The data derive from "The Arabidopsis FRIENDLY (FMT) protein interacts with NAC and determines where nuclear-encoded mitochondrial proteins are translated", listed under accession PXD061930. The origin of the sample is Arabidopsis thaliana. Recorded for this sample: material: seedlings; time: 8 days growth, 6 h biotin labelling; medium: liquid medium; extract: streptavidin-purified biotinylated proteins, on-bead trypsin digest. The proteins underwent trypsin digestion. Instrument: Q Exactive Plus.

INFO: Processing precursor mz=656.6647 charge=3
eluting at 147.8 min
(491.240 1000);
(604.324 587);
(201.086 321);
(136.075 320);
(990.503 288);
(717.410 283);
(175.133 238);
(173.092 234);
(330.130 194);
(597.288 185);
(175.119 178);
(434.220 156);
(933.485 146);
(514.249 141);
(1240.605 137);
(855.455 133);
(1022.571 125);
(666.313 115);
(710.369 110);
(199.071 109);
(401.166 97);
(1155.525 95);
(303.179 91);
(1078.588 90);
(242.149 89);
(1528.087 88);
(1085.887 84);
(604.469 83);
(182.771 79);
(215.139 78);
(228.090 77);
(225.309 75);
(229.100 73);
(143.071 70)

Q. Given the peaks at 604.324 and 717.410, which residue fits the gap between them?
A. Taking the difference yields 113.086, in agreement with leucine or isoleucine (L/I), residue mass 113.084.

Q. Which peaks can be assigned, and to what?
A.
y1 +R 175.119
y2 +Q 303.179
y3 +M 434.220
y4 +G 491.240
y5 +I 604.324
y6 +L 717.410
y8 +SE 933.485
y9 +G 990.503
y11 +SY 1240.605
b2 +AE 201.086
b3 +E 330.130
b4 +A 401.166
b5 +L 514.249
b6-H2O 597.288
b7-H2O 710.369
a2 173.092
int LT 215.139
immonium Y 136.075

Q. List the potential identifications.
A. AEEALTISYGSELIGMQR - 99%